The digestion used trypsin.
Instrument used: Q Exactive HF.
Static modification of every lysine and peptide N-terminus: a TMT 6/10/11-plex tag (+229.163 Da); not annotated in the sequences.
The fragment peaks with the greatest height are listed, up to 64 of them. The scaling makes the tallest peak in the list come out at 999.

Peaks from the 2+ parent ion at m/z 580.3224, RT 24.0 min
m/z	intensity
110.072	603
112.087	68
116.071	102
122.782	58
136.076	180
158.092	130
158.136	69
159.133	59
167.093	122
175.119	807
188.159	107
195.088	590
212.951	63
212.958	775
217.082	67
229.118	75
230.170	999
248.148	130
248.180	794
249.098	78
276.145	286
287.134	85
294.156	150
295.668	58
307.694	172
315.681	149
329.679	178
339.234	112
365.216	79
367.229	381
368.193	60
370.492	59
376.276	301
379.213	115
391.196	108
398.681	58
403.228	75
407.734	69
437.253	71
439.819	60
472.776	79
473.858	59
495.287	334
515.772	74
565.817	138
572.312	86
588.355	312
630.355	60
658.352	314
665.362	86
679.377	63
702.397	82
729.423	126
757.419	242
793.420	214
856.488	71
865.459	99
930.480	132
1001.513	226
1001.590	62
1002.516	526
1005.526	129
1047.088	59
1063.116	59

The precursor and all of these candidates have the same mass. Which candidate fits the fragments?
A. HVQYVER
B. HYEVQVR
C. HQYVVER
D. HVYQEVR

C

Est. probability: 99%
Annotation: y1 = 175.119 | y3 = 403.228 | y5 = 665.362 | y6 = 793.420 | b1 = 367.229 | b2 = 495.287 | b3 = 658.352 | b4 = 757.419 | b4^2 = 379.213 | b5 = 856.488 | y1-NH3 = 158.092 | y2-NH3 = 287.134 | a1 = 339.234 | a3 = 630.355 | a4 = 729.423 | internal QYV = 391.196 | imm H = 110.072 | imm R-NH3 = 112.087 | imm Y = 136.076 | intact tag = 230.170